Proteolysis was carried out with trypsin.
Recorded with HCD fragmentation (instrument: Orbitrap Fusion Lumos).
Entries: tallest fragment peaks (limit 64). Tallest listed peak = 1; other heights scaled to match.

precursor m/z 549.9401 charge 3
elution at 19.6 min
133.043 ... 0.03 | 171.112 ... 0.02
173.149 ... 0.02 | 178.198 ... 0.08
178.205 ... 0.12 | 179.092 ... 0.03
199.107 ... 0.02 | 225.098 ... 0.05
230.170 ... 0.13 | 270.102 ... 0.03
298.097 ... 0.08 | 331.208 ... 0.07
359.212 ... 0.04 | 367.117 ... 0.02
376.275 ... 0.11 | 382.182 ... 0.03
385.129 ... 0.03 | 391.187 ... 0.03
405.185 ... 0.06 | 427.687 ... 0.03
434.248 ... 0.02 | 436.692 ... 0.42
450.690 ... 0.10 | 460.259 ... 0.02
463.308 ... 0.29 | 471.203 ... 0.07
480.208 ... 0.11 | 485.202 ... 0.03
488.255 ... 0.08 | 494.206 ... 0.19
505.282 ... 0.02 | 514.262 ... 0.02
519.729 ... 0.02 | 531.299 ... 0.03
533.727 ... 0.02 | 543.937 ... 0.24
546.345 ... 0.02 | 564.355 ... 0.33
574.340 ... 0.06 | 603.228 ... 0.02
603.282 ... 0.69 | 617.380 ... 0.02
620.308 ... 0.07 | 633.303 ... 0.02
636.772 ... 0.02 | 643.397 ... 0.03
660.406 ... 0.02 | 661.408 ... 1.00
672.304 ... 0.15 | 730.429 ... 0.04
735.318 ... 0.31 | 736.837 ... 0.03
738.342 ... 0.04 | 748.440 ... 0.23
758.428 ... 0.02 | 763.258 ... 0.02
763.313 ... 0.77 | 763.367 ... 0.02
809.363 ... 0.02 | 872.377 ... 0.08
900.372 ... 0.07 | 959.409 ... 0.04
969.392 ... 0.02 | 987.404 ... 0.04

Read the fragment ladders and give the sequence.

Precursor record: m/z 549.9401 | charge 3+ | neutral mass 1646.798 Da.

y ions in order from the C-terminus, measured from water plus a proton (19.018):
y1 376.275: +357.257 = K(+229.16)
y2 463.308: +87.033 = S
y3 564.355: +101.047 = T
y4 661.408: +97.053 = P
y5 748.440: +87.032 = S
Subtracting the last y ion from MH+: 899.37 = an unresolved gap

Take a proton (1.007) as the start and read the b series from the N-terminus:
b1 359.212: +358.205 = E with the terminal +229.16
b2 488.255: +129.043 = E
b3 603.282: +115.027 = D
b4 763.313: +160.031 = C(+57.02)
b5 900.372: +137.059 = H
b6 987.404: +87.032 = S

The match is the peptide (tmt)-EEDC(cam)HSPTSK(tmt). Its calculated mass is 1646.798 Da.

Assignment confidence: 99%
Assignments: {"immonium C(cam)": 133.043, "PT-CO internal": 171.112, "PT internal": 199.107, "HS internal": 225.098, "whole tag": 230.170, "C(cam)H-CO internal": 270.102, "C(cam)H internal": 298.097, "y4(2+)": 331.208, "b1": 359.212, "C(cam)HS-H2O internal": 367.117, "y1": 376.275, "C(cam)HS internal": 385.129, "y6-H2O(2+)": 434.248, "b5(2+)": 450.690, "a2": 460.259, "y2": 463.308, "b6-H2O(2+)": 485.202, "b2": 488.255, "b6(2+)": 494.206, "y7-H2O(2+)": 514.262, "b7-H2O(2+)": 533.727, "precursor-H2O(3+)": 543.937, "y3-H2O": 546.345, "y3": 564.355, "b3": 603.282, "b9(2+)": 636.772, "y4-H2O": 643.397, "y4": 661.408, "y5-H2O": 730.429, "a4": 735.318, "y5": 748.440, "b4": 763.313, "a5": 872.377, "b5": 900.372, "a6": 959.409, "b6-H2O": 969.392, "b6": 987.404}